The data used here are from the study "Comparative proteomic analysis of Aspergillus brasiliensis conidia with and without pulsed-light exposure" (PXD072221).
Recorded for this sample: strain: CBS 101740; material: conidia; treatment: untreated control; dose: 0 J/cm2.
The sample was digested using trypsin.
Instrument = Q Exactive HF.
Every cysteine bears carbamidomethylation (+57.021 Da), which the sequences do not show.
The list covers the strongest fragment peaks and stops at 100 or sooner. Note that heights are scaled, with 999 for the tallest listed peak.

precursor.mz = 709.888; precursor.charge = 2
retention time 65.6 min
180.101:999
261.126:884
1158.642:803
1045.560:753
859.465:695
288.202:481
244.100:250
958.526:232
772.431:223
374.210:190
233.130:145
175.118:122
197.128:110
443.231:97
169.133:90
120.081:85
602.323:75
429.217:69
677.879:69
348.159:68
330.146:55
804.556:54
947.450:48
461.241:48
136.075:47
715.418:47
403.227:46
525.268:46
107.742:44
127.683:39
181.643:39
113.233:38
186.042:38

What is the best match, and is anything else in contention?
IM[Oxidation]ISVSGIQADLR 0.99

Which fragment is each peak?
175.118 y1; 197.128 b2-64; 233.130 a2; 261.126 b2; 288.202 y2; 330.146 internal M[Oxidation]IS-18; 348.159 internal M[Oxidation]IS; 374.210 b3; 403.227 y3; 443.231 b4-18; 461.241 b4; 602.323 y5; 772.431 y7; 859.465 y8; 958.526 y9; 1045.560 y10; 1158.642 y11

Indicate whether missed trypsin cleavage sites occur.
There are none.

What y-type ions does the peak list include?
y1, y2, y3, y5, y7, y8, y9, y10 and y11.